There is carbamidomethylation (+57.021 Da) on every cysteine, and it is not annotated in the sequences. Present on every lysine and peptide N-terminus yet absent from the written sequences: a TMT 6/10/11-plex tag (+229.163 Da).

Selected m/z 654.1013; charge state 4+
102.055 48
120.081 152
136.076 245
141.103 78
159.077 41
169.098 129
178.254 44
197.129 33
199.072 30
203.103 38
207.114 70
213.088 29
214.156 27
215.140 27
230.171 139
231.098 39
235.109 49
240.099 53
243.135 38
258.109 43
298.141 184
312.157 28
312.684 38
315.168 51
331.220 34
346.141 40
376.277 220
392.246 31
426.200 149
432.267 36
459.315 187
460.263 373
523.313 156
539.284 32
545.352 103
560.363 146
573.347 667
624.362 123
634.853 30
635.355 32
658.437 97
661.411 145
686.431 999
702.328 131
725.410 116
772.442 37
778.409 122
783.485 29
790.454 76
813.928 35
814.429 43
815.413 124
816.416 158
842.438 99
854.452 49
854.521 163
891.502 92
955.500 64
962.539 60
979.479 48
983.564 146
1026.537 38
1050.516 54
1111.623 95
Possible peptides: {"TELLPAEQLESFATETTM[Oxidation]K": "99%"}
Theoretical neutral mass: 2612.3661 Da
Precursor error: +3.8 ppm
Cleavages seen: 15 of 18
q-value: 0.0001
From protein: CoA-substrate-specific enzyme activase (Dhaf_2933, B8FYN3)
Location: 586-604
Organism: Desulfitobacterium hafniense
Marked peaks:
102.055 48 imm E
120.081 152 imm F
136.076 245 unknown
141.103 78 int. PA-CO
159.077 41 unknown
169.098 129 int. PA
178.254 44 unknown
197.129 33 unknown
199.072 30 unknown
203.103 38 int. TT
207.114 70 int. SF-CO
213.088 29 int. TE-H2O
214.156 27 unknown
215.140 27 int. EL-CO
230.171 139 intact tag
231.098 39 int. TE
235.109 49 int. SF
240.099 53 int. EQ-H2O
243.135 38 int. EL
258.109 43 int. EQ
298.141 184 int. PAE
312.157 28 unknown
312.684 38 y3++
315.168 51 unknown
331.220 34 b1
346.141 40 unknown
376.277 220 y1
392.246 31 unknown
426.200 149 int. PAEQ
432.267 36 a2
459.315 187 y2-CH4SO
460.263 373 b2
523.313 156 y2
539.284 32 y17++++
545.352 103 a3
560.363 146 y3-CH4SO
573.347 667 b3
624.362 123 y3
634.853 30 unknown
635.355 32 unknown
658.437 97 a4
661.411 145 y4-CH4SO
686.431 999 b4
702.328 131 unknown
725.410 116 y4
772.442 37 unknown
778.409 122 unknown
783.485 29 b5
790.454 76 y5-CH4SO
813.928 35 unknown
814.429 43 unknown
815.413 124 unknown
816.416 158 unknown
842.438 99 unknown
854.452 49 y5
854.521 163 b6
891.502 92 y6-CH4SO
955.500 64 y6
962.539 60 y7-CH4SO
979.479 48 unknown
983.564 146 b7
1026.537 38 y7
1050.516 54 unknown
1111.623 95 b8

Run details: Sample: Desulfitobacterium hafniense DCB-2. Conditions of this sample: strain: DCB-2; material: cells; extract: OFF-Gel peptide fraction; fraction: 01. Proteolysis: trypsin. Note that the data were acquired on Orbitrap Fusion Lumos with HCD fragmentation.